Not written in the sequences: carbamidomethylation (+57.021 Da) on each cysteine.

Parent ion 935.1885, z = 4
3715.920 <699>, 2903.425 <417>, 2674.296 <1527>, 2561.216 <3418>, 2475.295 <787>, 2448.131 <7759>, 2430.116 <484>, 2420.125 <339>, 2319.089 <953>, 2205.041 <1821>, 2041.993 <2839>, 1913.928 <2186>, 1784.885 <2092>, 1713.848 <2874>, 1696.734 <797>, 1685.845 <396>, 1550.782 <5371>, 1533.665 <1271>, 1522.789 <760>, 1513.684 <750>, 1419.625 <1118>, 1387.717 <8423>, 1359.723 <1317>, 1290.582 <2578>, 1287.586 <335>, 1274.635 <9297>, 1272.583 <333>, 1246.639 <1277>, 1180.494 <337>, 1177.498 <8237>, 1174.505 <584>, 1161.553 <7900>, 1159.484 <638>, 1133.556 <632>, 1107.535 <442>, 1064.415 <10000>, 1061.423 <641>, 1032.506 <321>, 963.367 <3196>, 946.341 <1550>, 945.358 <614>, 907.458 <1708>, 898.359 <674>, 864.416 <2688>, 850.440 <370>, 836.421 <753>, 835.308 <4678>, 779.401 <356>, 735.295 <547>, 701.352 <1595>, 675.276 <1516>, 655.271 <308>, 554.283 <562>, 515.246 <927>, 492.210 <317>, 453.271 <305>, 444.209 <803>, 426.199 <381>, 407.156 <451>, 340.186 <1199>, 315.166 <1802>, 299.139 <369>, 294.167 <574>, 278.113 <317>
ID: RHPYFYAPELLYYAEQYNEILTQCCAEAD[-18.0106]K
Conf.: very likely, 85%
Modifications: dehydration on D29
Elemental formula: C170H241N41O51S2
Precursor error: +7.5 ppm
Explained intensity: 93%
Bond coverage: 24 of 29
Residues whose order the peaks leave open: R1-H2, P3-Y4, A7-P8, A28-K30
Interpreted peaks: y9+ = 1064.415; b10+ = 1274.635; b11+ = 1387.717; y10+ = 1177.498; b9+ = 1161.553; b19+ = 2448.131; b12+ = 1550.782; y7+ = 835.308; b20+ = 2561.216; y8+ = 963.367; b13+ = 1713.848; b16+ = 2041.993; b6+ = 864.416; y11+ = 1290.582; b15+ = 1913.928; b14+ = 1784.885; b17+ = 2205.041; y3+ = 315.166; b5+ = 701.352; y8-NH3+ = 946.341; b21+ = 2674.296; y6+ = 675.276; a11+ = 1359.723; a10+ = 1246.639; y13+ = 1533.665; int(PEL) = 340.186; y12+ = 1419.625; b18+ = 2319.089; y5+ = 515.246; y4+ = 444.209; y14+ = 1696.734; a12+ = 1522.789; a6+ = 836.421; y10-H2O+ = 1159.484; a9+ = 1133.556; y8-H2O+ = 945.358; b2+ = 294.167; b4+ = 554.283; b19-H2O+ = 2430.116; int(YNE) = 407.156; b23+ = 2903.425; a13+ = 1685.845; y4-H2O+ = 426.199; int(PELLYY) = 779.401; a19+ = 2420.125; y11-H2O+ = 1272.583; b8+ = 1032.506; int(YN) = 278.113; int(YAEQ) = 492.210; int(PELL) = 453.271

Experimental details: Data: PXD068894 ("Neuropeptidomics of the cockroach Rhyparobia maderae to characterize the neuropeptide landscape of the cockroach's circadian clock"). Sample conditions: organism: Rhyparobia maderae; material: brain and retrocerebral complex; health: healthy adult male; extract: 50% methanol, 1% formic acid. Enzymatic digestion was performed using trypsin. Which instrument? Q Exactive Plus.